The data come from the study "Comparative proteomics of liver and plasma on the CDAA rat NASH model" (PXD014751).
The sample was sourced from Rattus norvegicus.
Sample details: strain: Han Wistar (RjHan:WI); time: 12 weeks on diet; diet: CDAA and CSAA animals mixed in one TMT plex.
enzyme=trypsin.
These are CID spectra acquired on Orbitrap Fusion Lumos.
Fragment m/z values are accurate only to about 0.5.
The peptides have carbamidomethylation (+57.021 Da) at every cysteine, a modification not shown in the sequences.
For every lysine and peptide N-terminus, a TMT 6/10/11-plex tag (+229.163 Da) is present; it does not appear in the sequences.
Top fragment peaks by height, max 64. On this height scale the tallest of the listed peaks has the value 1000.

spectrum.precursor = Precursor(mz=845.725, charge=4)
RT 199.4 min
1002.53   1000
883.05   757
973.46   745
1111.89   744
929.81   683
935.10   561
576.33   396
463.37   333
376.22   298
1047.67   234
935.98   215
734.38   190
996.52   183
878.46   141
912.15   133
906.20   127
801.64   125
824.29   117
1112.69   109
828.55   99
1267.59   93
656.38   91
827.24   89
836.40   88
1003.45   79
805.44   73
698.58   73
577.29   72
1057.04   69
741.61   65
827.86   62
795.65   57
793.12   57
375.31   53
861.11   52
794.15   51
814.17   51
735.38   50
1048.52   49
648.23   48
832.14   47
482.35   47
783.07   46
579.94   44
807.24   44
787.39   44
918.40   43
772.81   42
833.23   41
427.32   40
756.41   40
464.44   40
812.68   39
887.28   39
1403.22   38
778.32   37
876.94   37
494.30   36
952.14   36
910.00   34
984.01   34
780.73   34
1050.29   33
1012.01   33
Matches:
1. VLVQVREEEPEAM(+15.99)LPGAQPTLISAISK, 99%
Elemental formula: C144[13C]8H257N35[15N]2O46S | Theoretical neutral mass: 3378.8838 Da | Explained intensity: 35% | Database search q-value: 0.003 | Source protein: Fatty acid synthase (Fasn, P12785) | Measured neutral mass: 3378.871 Da | Order not shown by the fragments: V1-E9, P10-M13, P15-A17, P19-L21, S23-A24
Annotation:
1002.53   1000 n/a
883.05   757 n/a
973.46   745 n/a
1111.89   744 b18 2+
929.81   683 n/a
935.10   561 b14 2+
576.33   396 y3
463.37   333 y2
376.22   298 y1
1047.67   234 b17 2+
935.98   215 n/a
734.38   190 y5
996.52   183 n/a
878.46   141 b13 2+
912.15   133 n/a
906.20   127 n/a
801.64   125 n/a
824.29   117 n/a
1112.69   109 n/a
828.55   99 n/a
1267.59   93 b21 2+
656.38   91 b9 2+
827.24   89 n/a
836.40   88 n/a
1003.45   79 n/a
805.44   73 n/a
698.58   73 n/a
577.29   72 y3 M+1
1057.04   69 n/a
741.61   65 n/a
827.86   62 n/a
795.65   57 n/a
793.12   57 n/a
375.31   53 n/a
861.11   52 n/a
794.15   51 n/a
814.17   51 n/a
735.38   50 y5 M+1
1048.52   49 n/a
648.23   48 n/a
832.14   47 n/a
482.35   47 n/a
783.07   46 n/a
579.94   44 y9 2+
807.24   44 n/a
787.39   44 n/a
918.40   43 n/a
772.81   42 n/a
833.23   41 n/a
427.32   40 n/a
756.41   40 y13 2+
464.44   40 y2 M+1
812.68   39 n/a
887.28   39 n/a
1403.22   38 n/a
778.32   37 n/a
876.94   37 n/a
494.30   36 n/a
952.14   36 n/a
910.00   34 n/a
984.01   34 n/a
780.73   34 n/a
1050.29   33 n/a
1012.01   33 n/a